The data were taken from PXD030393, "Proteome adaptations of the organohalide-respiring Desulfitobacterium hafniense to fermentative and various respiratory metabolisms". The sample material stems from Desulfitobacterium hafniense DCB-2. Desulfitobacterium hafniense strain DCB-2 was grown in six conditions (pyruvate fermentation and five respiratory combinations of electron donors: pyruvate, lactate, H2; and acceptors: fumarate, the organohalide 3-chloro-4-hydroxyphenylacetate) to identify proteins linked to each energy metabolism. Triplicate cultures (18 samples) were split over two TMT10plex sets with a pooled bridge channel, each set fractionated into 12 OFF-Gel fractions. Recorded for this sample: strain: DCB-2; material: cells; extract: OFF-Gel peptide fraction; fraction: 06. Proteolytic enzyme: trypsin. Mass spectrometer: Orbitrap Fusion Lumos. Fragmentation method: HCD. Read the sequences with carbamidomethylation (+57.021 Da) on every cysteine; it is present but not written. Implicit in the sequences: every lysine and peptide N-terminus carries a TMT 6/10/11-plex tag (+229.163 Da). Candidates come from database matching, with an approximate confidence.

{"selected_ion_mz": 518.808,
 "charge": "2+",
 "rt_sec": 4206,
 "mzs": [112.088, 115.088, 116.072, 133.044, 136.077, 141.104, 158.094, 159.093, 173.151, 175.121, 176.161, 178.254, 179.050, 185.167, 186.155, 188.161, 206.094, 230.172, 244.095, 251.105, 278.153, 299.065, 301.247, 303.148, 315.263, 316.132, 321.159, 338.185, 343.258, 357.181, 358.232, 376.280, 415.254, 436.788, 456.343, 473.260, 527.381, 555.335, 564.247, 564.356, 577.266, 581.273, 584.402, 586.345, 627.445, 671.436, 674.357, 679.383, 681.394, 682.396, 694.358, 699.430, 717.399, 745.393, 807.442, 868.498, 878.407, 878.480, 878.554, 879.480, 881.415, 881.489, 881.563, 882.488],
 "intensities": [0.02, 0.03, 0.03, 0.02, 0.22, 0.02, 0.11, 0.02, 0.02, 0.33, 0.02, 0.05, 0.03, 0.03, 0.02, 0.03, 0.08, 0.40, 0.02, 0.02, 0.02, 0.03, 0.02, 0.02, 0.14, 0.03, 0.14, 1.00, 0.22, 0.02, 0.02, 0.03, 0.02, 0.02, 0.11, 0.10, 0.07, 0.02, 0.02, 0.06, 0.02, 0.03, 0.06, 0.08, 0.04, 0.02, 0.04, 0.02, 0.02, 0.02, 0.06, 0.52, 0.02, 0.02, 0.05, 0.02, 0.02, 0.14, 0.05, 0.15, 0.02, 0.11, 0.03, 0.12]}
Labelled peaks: y(1) 175.121 | y(2) 338.185 | y(5) 581.273 | y(6) 694.358 | b(1) 343.258 | b(2) 456.343 | b(3) 527.381 | b(4) 584.402 | b(5) 699.430 | y(1)-17 158.094 | y(2)-17 321.159 | y(5)-17 564.247 | a(1) 315.263 | a(5) 671.436 | AGD internal 244.095 | IAGD internal 357.181 | Imm-R-17 112.088 | Imm-Y 136.077 | whole tag 230.172
Assignment: IIAGDYR (high, 99%)
Formula: C44[13C]4H78N11[15N]O13 | Matched intensity: 66% | Bonds covered: 6 of 6 | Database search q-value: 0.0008 | Species: Desulfitobacterium hafniense | Observed mass: 1035.601 Da | Order not fixed by the main ion series: none